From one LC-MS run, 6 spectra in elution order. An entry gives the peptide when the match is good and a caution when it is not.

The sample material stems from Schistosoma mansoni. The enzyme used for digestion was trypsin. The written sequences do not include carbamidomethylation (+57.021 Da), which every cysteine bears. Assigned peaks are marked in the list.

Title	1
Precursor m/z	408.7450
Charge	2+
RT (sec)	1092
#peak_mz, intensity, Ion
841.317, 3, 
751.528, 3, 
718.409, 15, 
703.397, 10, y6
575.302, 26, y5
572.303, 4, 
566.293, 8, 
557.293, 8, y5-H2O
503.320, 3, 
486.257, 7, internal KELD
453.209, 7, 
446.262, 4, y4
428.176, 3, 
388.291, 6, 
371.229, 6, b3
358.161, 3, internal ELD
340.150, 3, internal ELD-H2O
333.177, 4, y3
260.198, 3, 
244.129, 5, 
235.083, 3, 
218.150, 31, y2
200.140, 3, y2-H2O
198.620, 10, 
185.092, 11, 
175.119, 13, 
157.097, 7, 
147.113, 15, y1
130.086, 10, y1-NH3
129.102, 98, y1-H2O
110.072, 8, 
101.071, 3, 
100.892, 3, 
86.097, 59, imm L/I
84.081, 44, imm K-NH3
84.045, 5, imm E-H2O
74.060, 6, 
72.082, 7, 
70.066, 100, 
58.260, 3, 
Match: IKELDAK - 90%
Mods: none | Precursor neutral mass: 815.475 Da

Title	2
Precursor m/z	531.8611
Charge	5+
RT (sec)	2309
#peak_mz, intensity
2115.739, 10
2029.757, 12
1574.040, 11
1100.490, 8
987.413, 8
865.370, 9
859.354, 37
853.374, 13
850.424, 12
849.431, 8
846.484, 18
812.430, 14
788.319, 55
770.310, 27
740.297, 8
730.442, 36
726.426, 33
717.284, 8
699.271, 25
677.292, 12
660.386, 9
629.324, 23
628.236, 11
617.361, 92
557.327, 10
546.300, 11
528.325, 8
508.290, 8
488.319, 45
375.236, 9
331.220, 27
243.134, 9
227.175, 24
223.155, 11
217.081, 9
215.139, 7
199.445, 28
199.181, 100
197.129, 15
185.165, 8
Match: unknown
Precursor neutral mass: 2654.269 Da

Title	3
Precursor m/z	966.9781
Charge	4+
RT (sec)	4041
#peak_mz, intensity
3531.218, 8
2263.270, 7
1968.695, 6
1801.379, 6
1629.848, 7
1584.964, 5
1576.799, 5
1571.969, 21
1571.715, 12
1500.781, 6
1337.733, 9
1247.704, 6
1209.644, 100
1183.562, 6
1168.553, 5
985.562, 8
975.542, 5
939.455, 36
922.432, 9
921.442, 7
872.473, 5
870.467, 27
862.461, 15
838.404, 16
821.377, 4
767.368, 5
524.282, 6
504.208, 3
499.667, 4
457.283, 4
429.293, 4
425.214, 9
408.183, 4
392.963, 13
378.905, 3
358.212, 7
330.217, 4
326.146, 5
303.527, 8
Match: unknown
Precursor neutral mass: 3863.883 Da

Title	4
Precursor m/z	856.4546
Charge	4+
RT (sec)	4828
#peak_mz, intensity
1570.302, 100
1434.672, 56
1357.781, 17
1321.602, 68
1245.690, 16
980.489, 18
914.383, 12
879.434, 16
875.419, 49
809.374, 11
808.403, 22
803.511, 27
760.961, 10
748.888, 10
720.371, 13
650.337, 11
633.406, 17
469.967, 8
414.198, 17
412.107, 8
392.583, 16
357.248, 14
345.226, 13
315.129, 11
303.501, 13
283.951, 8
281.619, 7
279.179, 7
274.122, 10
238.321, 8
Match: no confident match
Precursor neutral mass: 3421.789 Da

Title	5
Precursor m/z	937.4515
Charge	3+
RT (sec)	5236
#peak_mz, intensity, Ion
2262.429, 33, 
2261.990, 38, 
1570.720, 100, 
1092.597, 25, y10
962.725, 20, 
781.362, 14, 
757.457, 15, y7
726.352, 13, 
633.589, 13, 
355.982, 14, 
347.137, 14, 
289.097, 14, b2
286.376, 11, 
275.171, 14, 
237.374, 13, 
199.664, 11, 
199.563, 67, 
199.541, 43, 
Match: QCANSVCQLVEETAQTAYLIGLADR - 60% / something unlisted - 40%
Precursor neutral mass: 2809.333 Da

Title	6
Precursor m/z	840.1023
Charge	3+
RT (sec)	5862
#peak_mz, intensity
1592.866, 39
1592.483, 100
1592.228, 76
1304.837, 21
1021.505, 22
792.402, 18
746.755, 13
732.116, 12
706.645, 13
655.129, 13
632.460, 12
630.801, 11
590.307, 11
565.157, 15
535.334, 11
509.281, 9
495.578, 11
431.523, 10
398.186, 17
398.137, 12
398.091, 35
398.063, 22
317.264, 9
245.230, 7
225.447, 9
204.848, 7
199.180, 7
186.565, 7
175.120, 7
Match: no confident match
Precursor neutral mass: 2517.285 Da